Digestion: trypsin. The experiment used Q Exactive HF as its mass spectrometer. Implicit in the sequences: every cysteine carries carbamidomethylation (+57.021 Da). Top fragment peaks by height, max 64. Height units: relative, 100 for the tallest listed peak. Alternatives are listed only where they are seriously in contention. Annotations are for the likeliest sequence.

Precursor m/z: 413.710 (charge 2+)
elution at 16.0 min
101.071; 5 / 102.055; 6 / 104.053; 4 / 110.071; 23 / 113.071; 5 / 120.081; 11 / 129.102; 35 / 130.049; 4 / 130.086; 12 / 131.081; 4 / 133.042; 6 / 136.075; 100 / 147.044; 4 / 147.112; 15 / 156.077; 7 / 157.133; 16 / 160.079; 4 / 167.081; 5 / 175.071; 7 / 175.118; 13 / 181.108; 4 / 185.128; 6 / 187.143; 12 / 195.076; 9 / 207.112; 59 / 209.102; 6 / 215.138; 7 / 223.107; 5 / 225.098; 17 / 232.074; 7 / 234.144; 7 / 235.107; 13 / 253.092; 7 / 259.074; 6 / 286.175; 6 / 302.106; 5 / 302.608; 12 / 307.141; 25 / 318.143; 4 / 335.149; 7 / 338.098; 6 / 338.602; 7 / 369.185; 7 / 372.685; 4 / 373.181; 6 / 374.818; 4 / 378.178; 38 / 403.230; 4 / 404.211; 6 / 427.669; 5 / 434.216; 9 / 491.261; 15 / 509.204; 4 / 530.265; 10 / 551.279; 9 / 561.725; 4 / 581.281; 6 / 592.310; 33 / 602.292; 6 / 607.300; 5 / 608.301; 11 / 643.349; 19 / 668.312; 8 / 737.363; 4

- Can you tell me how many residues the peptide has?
  7 residues in total.

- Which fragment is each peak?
  y1-18 at 129.102, y1-17 at 130.086, imm. C(cam) at 133.042, imm. Y at 136.075, y1 at 147.112, internal IA-28 at 157.133, internal IA at 185.128, internal TI-28 at 187.143, a2 at 207.112, internal TI at 215.138, internal AC at 232.074, b2 at 235.107, internal TIA at 286.175, y2 at 307.141, b3-18 at 318.143, y6-18^2 at 369.185, y3 at 378.178, y4 at 491.261, y5 at 592.310, y6-18 at 737.363

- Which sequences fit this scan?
  AYTIACK (0.98)

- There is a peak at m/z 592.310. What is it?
  The peak at m/z 592.310 comes from y5, that is, the last 5 residues (TIACK), charge 1+.

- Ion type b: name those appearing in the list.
  b2.